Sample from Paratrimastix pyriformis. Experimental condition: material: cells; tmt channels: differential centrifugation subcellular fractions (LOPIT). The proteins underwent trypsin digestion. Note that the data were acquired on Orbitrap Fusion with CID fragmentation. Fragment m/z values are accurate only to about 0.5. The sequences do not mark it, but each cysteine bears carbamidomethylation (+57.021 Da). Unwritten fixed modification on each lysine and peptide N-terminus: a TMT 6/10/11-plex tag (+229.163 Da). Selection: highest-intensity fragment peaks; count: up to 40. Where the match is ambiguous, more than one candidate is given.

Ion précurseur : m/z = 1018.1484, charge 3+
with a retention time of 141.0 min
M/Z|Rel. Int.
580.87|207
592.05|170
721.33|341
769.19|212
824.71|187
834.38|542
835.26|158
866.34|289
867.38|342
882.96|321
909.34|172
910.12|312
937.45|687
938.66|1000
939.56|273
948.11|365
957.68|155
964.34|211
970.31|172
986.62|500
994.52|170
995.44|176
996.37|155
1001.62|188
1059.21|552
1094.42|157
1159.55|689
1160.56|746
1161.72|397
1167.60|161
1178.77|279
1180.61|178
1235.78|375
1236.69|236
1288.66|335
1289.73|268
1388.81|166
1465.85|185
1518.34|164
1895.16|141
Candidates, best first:
* GFDMSVAGPSGPGFEVEPEVLEECQR | 0.90
Mods: only the fixed ones
Formula: C129[13C]4H203N32[15N]O45S2
Monoisotopic mass: 3051.4157 Da
Precursor error: +2.5 ppm
Bond coverage: 9 of 25
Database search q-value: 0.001
Protein: ornithine carbamoyltransferase (PAPYR_1385, A0ABQ8UXT3)
Neutral mass: 3051.423 Da
Cleavage: one end was not made by the enzyme
Order not shown by the fragments: G1-V6, P9-G11, P12-F14, E15-V16, P18-V20, E22-R26
Ion assignments: 721.33 y5+ | 769.19 b14++ | 824.71 b15-H2O++ | 834.38 y6+ | 835.26 y6+ 13C | 866.34 b6+ | 882.96 b16++ | 909.34 y15++ | 937.45 b7+ | 994.52 b8+ | 1094.42 y20++ | 1159.55 y9+ | 1160.56 b10-H2O+ | 1161.72 b10-H2O+ 13C | 1235.78 b11+ | 1236.69 b11+ 13C | 1288.66 y10+ | 1289.73 y10+ 13C